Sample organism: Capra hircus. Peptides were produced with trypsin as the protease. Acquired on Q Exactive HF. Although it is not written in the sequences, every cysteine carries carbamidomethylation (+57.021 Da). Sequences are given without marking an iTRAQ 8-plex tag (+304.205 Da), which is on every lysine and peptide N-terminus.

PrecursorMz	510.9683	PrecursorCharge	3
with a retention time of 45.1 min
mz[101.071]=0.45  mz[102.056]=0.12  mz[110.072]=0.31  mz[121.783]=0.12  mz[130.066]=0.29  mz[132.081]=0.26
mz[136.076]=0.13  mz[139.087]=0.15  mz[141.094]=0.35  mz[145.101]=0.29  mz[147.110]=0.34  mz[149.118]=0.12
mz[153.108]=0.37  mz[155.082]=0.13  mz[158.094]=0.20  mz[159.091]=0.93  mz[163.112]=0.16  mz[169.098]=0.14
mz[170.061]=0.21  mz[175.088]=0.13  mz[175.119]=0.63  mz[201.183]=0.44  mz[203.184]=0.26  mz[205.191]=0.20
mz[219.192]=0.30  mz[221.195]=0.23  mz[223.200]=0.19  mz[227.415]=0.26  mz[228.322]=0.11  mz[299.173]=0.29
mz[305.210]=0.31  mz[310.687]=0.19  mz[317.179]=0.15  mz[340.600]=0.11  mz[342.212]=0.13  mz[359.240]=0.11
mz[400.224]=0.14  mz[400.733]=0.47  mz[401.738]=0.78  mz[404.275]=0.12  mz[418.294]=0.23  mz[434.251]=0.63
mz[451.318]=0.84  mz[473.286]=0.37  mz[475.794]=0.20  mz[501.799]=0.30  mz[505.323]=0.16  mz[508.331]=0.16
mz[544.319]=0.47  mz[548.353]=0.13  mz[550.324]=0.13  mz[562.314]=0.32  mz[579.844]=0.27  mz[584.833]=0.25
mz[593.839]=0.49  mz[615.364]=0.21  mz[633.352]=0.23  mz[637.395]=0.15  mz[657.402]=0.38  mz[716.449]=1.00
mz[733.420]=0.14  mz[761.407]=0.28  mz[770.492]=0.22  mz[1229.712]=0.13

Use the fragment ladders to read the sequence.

The precursor ion at m/z 510.9683 carries charge 3+, so its neutral mass is 1529.883 Da.

In the y series, reading runs from the C-terminus and begins at water plus a proton (19.018):
y1 175.119: +156.101 = R
y3 359.240: +184.121 = perhaps A + L/I (order unknown)
y4 473.286: +114.046 = N
y5 544.319: +71.033 = A
y6 657.402: +113.083 = L/I
y7 770.492: +113.090 = L/I
Spacing between the final y ion and MH+: 760.40 = a stretch that the mass alone does not identify

Take a proton (1.007) as the start and read the b series from the N-terminus:
b1 434.251: +433.244 = E with the terminal +304.21
b2 562.314: +128.063 = Q
b3 633.352: +71.038 = A
b4 761.407: +128.055 = Q

From these steps alone: EQAQLLAN(184.121 Da)R. Each L may be isoleucine.

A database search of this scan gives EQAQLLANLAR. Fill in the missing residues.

LA accounts for the 184.121 gap (calc. 184.121).
Total: 1529.883 Da calculated, 1529.883 Da from the precursor.

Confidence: confident, 99%
Peak labels:
101.071 Imm-Q
102.056 Imm-E
158.094 y1-NH3
175.119 y1
299.173 internal-LAN
342.212 y3-NH3
359.240 y3
434.251 b1
473.286 y4
544.319 y5
562.314 b2
633.352 b3
657.402 y6
733.420 a4
761.407 b4
770.492 y7